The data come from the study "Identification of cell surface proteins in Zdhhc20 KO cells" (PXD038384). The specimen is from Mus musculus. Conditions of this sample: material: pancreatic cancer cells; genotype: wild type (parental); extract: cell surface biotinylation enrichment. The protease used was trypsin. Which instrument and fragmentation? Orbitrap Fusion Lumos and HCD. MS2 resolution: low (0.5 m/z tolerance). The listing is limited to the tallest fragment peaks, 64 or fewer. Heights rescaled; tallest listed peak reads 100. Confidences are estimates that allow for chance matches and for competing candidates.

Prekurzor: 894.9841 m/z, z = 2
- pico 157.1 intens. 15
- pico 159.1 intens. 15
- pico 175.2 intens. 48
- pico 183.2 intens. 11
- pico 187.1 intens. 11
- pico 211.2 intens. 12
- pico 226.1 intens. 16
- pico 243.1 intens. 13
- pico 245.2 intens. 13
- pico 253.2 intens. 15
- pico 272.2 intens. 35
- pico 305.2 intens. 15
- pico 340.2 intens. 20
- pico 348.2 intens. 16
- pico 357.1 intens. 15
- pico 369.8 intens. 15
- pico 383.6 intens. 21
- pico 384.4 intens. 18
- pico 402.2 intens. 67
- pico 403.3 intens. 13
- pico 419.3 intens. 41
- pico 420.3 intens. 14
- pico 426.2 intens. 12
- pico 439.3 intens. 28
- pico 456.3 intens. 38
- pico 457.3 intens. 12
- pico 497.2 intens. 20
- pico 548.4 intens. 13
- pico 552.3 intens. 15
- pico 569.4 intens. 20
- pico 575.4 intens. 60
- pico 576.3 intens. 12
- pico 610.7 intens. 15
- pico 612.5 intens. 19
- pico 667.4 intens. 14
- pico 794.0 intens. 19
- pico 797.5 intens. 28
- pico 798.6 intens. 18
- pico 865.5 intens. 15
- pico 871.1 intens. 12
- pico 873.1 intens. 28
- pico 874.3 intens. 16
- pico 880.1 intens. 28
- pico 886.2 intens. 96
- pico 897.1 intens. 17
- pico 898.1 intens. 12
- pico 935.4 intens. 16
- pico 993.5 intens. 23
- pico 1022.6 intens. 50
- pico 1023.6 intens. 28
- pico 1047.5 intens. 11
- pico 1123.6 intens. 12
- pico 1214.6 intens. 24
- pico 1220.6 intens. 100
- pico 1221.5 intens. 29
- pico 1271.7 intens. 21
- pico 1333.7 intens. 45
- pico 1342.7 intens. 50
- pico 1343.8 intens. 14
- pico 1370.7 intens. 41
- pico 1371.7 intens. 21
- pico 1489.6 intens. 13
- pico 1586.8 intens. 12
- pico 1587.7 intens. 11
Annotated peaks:
* 175.2 = y1 +R
* 419.3 = y3 +PF
* 575.4 = y5 +GV
* 935.4 = y9
* 1123.6 = y11 +ST
* 1220.6 = y12 +P
* 1333.7 = y13 +L
* 667.4 = y13++
* 1489.6 = y14 +R
* 187.1 = b2 +VS
* 456.3 = b4 +IR
* 569.4 = b5 +L
* 1214.6 = b12
* 1271.7 = b13 +G
* 1370.7 = b14 +V
* 157.1 = y1-H2O
* 305.2 = y2-NH3
* 402.2 = y3-NH3
* 439.3 = b4-NH3
* 552.3 = b5-NH3
* 159.1 = a2
* 272.2 = a3
* 1342.7 = a14
* 886.2 = precursor-H2O++
* 403.3 = y3-NH3 isotope
* 420.3 = y3 isotope
* 457.3 = b4 isotope
* 576.3 = y5 isotope
* 1221.5 = y12 isotope
* 1371.7 = b14 isotope
Peptide call: VSIRLPSTSGSEGVPFR [high]
Modifications: none
Precursor error: +0.4 ppm
Explained intensity: 61%
Backbone bonds with an ion: 10 of 16
Protein: Ephrin type-A receptor 2 (Epha2, Q03145)
Precursor neutral mass: 1787.954 Da